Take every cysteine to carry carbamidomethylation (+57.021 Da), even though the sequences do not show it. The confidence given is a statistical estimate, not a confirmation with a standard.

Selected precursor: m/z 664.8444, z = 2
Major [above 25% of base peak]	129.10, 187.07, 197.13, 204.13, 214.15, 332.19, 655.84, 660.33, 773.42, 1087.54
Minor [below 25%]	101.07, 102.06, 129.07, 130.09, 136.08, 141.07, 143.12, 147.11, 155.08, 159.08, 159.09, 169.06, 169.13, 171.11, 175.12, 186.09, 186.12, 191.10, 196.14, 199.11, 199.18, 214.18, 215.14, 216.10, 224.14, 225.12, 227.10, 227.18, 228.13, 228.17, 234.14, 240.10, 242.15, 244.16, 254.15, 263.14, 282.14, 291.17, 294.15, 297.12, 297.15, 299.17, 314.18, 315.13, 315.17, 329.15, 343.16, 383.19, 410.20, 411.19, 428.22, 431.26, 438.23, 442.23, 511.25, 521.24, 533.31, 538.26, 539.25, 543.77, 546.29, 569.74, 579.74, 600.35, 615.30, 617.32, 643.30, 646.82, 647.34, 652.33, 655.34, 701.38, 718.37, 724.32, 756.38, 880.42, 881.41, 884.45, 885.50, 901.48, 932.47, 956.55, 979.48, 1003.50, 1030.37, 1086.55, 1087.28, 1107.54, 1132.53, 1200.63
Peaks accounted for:
a1	101.07
y1-H2O	129.10
y1-NH3	130.09
internal LG-CO	143.12
y1	147.11
internal GQ[Deamidated]-CO	159.08
internal LG	171.11
internal QG	186.09
y2-H2O	186.12
internal GQ[Deamidated]	187.07
y2	204.13
a2	214.15
b2-H2O	224.14
b2-NH3	225.12
internal LN	228.13
b2	242.15
b3-NH3	282.14
b3	299.17
y3-H2O	314.18
internal GQ[Deamidated]Q	315.13
y3-NH3	315.17
y3	332.19
internal LND	343.16
b4-H2O	410.20
b4-NH3	411.19
b4	428.22
y4	431.26
y8-H2O^2	442.23
b5-H2O	538.26
b5-NH3	539.25
y5	546.29
y6-NH3	643.30
b6-NH3	652.33
p-H2O^2	655.84
y6	660.33
y7-NH3	756.38
y7	773.42
b8-H2O	880.42
b8-NH3	881.41
y8-NH3	884.45
y8	901.48
b9-H2O	979.48
y10	1087.54
b10-H2O	1107.54
y11	1200.63
Sequences that fit:
1) QLGQ[Deamidated]QLNDVQGK - near certain, 99%
Mods: deamidation on Q4; Elemental formula: C55H93N17O21; Error: +0.8 ppm; Matched intensity: 70%; Source protein: Myosin heavy chain, muscle (PSYICH_LOCUS1747, A0A9P0CBR1); Residues: 1248-1259; Observed mass: 1327.674 Da

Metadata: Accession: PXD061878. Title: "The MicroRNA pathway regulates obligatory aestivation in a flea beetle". The sample was taken from Psylliodes chrysocephalus. Experimental condition: material: whole body, adult females (pool of 4). The enzyme used for digestion was trypsin. Instrument: Q Exactive, HCD.